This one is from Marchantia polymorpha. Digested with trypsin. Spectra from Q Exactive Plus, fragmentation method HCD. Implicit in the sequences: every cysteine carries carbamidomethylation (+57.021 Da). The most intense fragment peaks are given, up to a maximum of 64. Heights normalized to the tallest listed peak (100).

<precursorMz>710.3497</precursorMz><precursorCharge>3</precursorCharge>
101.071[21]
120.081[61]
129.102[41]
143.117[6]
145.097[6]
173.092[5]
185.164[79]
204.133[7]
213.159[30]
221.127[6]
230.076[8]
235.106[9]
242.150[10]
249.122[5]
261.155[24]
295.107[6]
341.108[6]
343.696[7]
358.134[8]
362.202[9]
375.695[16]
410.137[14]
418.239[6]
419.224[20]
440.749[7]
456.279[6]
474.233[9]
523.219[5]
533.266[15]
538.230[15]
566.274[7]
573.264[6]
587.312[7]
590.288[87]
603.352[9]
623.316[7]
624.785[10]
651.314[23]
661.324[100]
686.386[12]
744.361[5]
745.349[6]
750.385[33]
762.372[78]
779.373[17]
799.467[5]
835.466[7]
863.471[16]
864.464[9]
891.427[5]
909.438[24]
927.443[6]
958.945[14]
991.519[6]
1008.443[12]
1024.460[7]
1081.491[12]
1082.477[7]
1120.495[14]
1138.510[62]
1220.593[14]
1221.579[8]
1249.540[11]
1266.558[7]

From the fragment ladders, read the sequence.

Taking the precursor at m/z 710.3497 with its charge of 3+, we get a neutral mass of 2128.027 Da.

y ions: C-terminus first, starting mass water plus a proton (19.018):
y2 204.133: +185.115 = a gap (could be G + K, in either order)
y3 261.155: +57.022 = G
y4 362.202: +101.047 = T
y5 419.224: +57.022 = G
y6 533.266: +114.042 = N
y7 590.288: +57.022 = G
y8 661.324: +71.036 = A
y9 762.372: +101.048 = T
y10 909.438: +147.066 = F
y11 1024.460: +115.022 = D
y12 1081.491: +57.031 = G
y13 1138.510: +57.019 = G
y14 1266.558: +128.048 = Q
MH+ exceeds the last y ion by 862.48, corresponding to residues not identified by this step

b series, N-terminal end first, starting from the mass of a proton (1.007):
b2 213.159: +212.152 = a gap (could be L/I + V, in either order)
b4 456.279: +243.120 = a gap (could be D + K, or G + W, or R + S, in either order)
b5 603.352: +147.073 = F
b6 750.385: +147.033 = M(+15.99)
b7 863.471: +113.086 = L/I
b8 991.519: +128.048 = Q
b? 1220.593: +229.074 = a gap (could be D + N, in either order)

So far the sequence reads {212.152}{243.120}FM[Oxidation]LQGGDFTAGNGTG{185.115}, with masses in place of the unread parts. Any L could be I.

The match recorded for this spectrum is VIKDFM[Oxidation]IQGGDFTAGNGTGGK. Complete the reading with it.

212.152: VI, 212.152 by calculation
243.120: KD, 243.122 by calculation
185.115: GK, 185.116 by calculation
Whole peptide: calculated 2128.026 Da, measured 2128.027.

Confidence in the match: confident
Explained peaks: y8+ (661.32), y7+ (590.29), a2+ (185.16), y9+ (762.37), y13+ (1138.51), imm(F) (120.08), y1-H2O+ (129.10), b6+ (750.39), b2+ (213.16), y10+ (909.44), y3+ (261.16), imm(Q) (101.07), y5+ (419.22), b6++ (375.70), b7+ (863.47), KDFM[Oxidation] internal (538.23), y6+ (533.27), y19++ (958.95), b11+ (1220.59), DFM[Oxidation] internal (410.14), y13-H2O+ (1120.50), b6-CH4SO+ (686.39), y12+ (1081.49), y14-NH3+ (1249.54), y14-H2O++ (624.79), IQ internal (242.15), b5+ (603.35), y4+ (362.20), QGGD internal (358.13), GGD internal (230.08), y2+ (204.13), y11+ (1024.46), a7+ (835.47), y14+ (1266.56), FM[Oxidation] internal (295.11), b4+ (456.28), y7-NH3+ (573.26), y9-NH3+ (745.35), FT-CO internal (221.13), b8+ (991.52), b7-CH4SO+ (799.47), FT internal (249.12), y10-H2O+ (891.43), y9-H2O+ (744.36), y4-NH3++ (173.09), DFM[Oxidation]I internal (523.22)